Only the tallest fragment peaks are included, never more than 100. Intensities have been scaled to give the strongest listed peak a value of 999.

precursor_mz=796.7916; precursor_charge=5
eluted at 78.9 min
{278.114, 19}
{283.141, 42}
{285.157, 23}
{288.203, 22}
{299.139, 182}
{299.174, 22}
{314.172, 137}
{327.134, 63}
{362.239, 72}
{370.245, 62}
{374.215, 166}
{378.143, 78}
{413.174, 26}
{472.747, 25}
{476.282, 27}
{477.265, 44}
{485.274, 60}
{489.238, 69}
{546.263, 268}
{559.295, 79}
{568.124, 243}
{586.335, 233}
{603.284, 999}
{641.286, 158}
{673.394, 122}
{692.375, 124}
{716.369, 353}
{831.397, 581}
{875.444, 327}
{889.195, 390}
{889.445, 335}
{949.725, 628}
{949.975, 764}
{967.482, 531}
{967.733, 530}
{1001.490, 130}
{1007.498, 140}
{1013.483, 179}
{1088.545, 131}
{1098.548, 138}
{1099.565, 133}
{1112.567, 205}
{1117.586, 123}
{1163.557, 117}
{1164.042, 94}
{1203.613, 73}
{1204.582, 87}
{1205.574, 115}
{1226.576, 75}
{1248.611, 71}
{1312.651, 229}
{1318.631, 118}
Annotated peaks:
374.215  y4+
489.238  y5+ +D
546.263  y6+ +G
603.284  y7+ +G
716.369  y8+ +L
831.397  y9+ +D
472.747  y10++ +L
370.245  b4+
485.274  b5+ +D
692.375  b13++
1312.651  b25++
875.444  b25+++
What it could be:
1. GLKADLMDRLQAALDNEAGGRPAMEPGNGSLDLGGDAAGR, 90%
PTMs: none
Molecular formula: C163H271N53O59S2
Monoisotopic mass: 3978.9276 Da
Mass error: -1.5 ppm
Bonds covered: 11 of 39
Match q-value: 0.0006
Organism: Mus musculus
Measured neutral mass: 3978.922 Da
Order taken from the database: G1-A4, L6-A13, L14-E25, P26-S30, A37-R40

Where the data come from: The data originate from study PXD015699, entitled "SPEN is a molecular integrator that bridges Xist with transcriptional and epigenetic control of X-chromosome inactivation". Material from Mus musculus was analysed. Experimental condition: material: nuclear extract; extract: GFP-trap immunoprecipitate. Proteolysis was carried out with trypsin. Fragmentation by HCD; spectra measured on Q Exactive HF-X.